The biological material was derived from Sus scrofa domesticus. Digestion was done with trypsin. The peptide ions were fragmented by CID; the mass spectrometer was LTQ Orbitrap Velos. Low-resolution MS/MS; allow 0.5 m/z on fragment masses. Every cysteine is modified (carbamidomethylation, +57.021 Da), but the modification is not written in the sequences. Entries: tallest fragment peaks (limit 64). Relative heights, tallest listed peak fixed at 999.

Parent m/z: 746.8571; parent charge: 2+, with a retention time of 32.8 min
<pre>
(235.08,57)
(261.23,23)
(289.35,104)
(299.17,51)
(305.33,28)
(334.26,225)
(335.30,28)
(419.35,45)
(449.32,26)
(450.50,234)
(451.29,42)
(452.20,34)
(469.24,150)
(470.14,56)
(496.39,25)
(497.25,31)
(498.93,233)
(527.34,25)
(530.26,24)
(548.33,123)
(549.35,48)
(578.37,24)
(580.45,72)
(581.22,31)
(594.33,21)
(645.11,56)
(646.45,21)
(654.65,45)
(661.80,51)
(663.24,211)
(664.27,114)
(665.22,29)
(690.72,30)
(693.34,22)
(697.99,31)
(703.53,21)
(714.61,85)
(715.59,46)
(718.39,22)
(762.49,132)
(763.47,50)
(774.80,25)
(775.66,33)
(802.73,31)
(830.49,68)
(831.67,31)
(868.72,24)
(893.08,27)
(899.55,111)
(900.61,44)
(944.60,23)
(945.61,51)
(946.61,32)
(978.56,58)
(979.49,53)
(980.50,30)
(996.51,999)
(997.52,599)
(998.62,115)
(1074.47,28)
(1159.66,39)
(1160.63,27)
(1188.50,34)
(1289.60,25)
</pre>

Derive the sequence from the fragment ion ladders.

Precursor m/z 746.8571, charge 2+, neutral mass 1491.700 Da.

y ladder as read from the C-terminus, with water plus a proton (19.018) as the base:
y? 305.33: +286.31 = unidentified residues
y? 419.35: +114.02 = N
y? 548.33: +128.98 = E
y? 663.24: +114.91 = D
y? 762.49: +99.25 = V
y? 899.55: +137.06 = H
y? 996.51: +96.96 = P
y? 1159.66: +163.15 = Y
Spacing between the final y ion and MH+: 333.05 = possibly F + W, or M(+15.99) + W (order not shown)

b ladder, read from the N-terminal end, beginning with a proton (1.007):
b? 334.26: +333.25 = possibly F + W, or M(+15.99) + W (order not shown)
b? 497.25: +162.99 = Y
b? 594.33: +97.08 = P
b? 830.49: +236.16 = possibly H + V (order not shown)
b? 945.61: +115.12 = D
b? 1074.47: +128.86 = E
b? 1188.50: +114.03 = N
b? 1289.60: +101.10 = T
Subtracting water and the last b ion from MH+: 185.10 = possibly A + N, or G + K/Q (order not shown)

Sequence with mass gaps: {333.25}YPHVDENT{185.10}.

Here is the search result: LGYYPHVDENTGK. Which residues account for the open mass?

Gap 333.25 -> LGY (333.169)
Gap 185.10 -> GK (185.116)
The peptide's calculated mass is 1491.699 Da.

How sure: very high, 99%
Annotated peaks:
mz,ion
305.33,y3
334.26,b3
419.35,y4
450.50,y8++
469.24,a4
497.25,b4
498.93,y9++
530.26,y5-H2O
548.33,y5
549.35,y5 isotope
580.45,y10++
594.33,b5
663.24,y6
664.27,y6 isotope
762.49,y7
763.47,y7 isotope
830.49,b7
831.67,b7 isotope
899.55,y8
900.61,y8 isotope
945.61,b8
946.61,b8 isotope
978.56,y9-H2O
996.51,y9
997.52,y9 isotope
1074.47,b9
1159.66,y10
1188.50,b10
1289.60,b11